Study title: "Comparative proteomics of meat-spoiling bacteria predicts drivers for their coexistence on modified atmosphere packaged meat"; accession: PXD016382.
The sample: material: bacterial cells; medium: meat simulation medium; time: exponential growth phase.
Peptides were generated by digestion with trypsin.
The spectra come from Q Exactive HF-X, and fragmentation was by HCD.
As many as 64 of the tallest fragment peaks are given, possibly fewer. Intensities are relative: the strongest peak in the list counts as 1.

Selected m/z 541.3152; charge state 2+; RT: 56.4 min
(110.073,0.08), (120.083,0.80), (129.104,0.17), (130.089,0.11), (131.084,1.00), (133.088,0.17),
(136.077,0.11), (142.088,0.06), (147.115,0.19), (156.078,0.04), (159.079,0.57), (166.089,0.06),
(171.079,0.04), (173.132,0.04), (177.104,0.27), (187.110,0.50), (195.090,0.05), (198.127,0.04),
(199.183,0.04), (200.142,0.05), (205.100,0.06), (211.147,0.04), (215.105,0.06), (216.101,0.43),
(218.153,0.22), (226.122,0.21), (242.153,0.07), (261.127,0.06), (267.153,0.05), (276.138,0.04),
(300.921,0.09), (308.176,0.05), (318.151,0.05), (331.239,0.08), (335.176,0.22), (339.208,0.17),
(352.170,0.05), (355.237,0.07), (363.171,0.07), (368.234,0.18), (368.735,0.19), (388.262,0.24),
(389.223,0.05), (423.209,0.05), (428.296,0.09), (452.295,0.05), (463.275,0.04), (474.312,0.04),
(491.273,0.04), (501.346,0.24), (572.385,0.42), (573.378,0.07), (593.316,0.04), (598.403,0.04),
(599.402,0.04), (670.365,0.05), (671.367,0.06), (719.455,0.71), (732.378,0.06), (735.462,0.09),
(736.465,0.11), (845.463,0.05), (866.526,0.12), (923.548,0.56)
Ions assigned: y1 +K at 147.12, y2 +A at 218.15, y3 +L at 331.24, y4 +G at 388.26, y5 +L at 501.35, y6 +A at 572.39, y7 +F at 719.46, y8 +F at 866.53, y9 +G at 923.55, b2 +SA at 159.08, b3 +G at 216.10, b4 +F at 363.17, y1-H2O at 129.10, y1-NH3 at 130.09, y2-H2O at 200.14, a2 at 131.08, a4 at 335.18, internal GF-CO at 177.10, internal GF at 205.10, internal ALG at 242.15, internal AGF at 276.14, internal GFF at 352.17, internal ALGL at 355.24, internal FALG at 389.22, internal AGFF at 423.21, immonium F at 120.08
Putative peptide: SAGFFALGLAK
Reliability: probable, 95%
Mass error: +17.6 ppm
Intensity explained: 68%
Cleavages seen: 9 of 10
Residues whose order the peaks leave open: S1-A2